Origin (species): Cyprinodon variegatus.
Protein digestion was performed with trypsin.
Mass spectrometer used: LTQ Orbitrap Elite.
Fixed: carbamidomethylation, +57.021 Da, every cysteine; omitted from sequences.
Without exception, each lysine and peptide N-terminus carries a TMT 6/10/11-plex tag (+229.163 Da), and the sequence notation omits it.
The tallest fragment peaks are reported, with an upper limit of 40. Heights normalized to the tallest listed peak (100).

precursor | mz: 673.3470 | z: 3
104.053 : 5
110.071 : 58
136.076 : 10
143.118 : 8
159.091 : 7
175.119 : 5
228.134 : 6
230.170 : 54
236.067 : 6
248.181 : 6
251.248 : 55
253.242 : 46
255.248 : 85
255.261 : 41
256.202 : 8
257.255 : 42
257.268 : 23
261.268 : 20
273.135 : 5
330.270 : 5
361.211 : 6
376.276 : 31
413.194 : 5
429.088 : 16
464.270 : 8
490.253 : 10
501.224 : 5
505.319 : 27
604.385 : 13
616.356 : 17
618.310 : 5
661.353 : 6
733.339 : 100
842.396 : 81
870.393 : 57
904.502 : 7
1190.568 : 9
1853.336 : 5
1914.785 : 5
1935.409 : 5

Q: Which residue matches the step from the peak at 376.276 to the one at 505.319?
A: Here the gap is 129.043, a match for glutamate (E) with its residue mass of 129.043.

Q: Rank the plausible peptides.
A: MEQDHMINWVEK
Reliability: firm, 99%
Alternative assignments: none

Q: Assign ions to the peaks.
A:
733.339,b4+
110.071,Imm-H
870.393,b5+
230.170,cleaved tag
376.276,y1+
505.319,y2+
604.385,y3+
490.253,b2+
159.091,Imm-W
904.502,y5+
361.211,b1+
104.053,Imm-M
618.310,b3+
501.224,b6++